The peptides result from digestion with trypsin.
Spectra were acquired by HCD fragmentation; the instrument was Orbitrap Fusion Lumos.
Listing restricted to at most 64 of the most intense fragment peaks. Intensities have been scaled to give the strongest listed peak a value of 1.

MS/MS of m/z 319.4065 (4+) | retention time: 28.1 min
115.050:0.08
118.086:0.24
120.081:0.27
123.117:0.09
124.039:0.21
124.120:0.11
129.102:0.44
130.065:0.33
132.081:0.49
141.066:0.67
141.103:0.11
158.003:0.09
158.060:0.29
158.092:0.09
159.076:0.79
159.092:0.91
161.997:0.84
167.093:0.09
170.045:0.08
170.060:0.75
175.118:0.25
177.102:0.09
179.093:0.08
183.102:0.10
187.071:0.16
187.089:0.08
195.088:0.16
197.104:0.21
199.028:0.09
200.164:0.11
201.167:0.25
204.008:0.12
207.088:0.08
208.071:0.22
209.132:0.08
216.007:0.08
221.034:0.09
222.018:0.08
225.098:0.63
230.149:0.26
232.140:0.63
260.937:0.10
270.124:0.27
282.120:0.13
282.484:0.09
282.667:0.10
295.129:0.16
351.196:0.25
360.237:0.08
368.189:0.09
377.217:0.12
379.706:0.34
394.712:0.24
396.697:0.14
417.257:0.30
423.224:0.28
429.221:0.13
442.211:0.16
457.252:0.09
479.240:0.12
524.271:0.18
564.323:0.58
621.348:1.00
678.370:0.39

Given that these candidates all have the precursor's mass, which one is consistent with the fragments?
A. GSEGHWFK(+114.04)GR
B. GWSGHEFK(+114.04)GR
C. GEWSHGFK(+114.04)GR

Answer: C, GEWSHGFK(+114.04)GR. Count of matched b and y ions: 3 for A, 3 for B and 5 for C.

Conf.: 0.98
What each peak is: imm. F 120.08, y1-NH3 158.09, a2 159.08, imm. W 159.09, y1 175.12, b2 187.07, y2 232.14, internal-SHG 282.12, y3-NH3 457.25, y4 621.35, y5 678.37